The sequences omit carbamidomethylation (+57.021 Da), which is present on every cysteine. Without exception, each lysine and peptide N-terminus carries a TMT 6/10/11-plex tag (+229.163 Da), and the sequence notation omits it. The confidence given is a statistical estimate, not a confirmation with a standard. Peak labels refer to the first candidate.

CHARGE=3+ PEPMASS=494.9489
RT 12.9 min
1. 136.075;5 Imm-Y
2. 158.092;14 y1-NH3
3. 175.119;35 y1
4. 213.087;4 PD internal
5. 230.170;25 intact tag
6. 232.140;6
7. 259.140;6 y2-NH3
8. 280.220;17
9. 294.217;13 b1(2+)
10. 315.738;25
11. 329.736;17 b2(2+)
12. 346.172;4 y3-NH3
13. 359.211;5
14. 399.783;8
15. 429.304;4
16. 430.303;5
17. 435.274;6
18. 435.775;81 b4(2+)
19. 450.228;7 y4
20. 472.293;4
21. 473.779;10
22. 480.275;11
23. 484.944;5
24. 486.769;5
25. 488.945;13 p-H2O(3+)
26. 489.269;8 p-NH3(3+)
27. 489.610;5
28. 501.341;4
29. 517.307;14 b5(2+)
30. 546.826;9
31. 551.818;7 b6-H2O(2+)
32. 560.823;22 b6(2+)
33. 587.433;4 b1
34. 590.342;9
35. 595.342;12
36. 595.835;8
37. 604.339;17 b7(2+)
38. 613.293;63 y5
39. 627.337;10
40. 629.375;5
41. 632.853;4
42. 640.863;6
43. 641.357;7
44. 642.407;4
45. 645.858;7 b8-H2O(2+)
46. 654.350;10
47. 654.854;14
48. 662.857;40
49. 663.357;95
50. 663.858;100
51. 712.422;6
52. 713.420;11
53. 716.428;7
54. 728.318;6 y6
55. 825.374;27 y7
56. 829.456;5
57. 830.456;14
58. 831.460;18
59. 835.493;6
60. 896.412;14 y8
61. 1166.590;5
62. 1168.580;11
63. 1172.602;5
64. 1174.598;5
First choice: KAPDYSSTR, confident, 99%
Calculated monoisotopic mass: 1481.8244 Da
Mass error: +0.3 ppm
Intensity explained: 43%
Backbone bonds with an ion: 8 of 8
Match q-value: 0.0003
Order not shown by the fragments: none

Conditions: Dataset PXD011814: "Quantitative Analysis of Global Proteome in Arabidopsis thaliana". The sample was taken from Arabidopsis thaliana. The sample: material: seedling. Protease: trypsin. Spectra were recorded on Q Exactive using HCD fragmentation.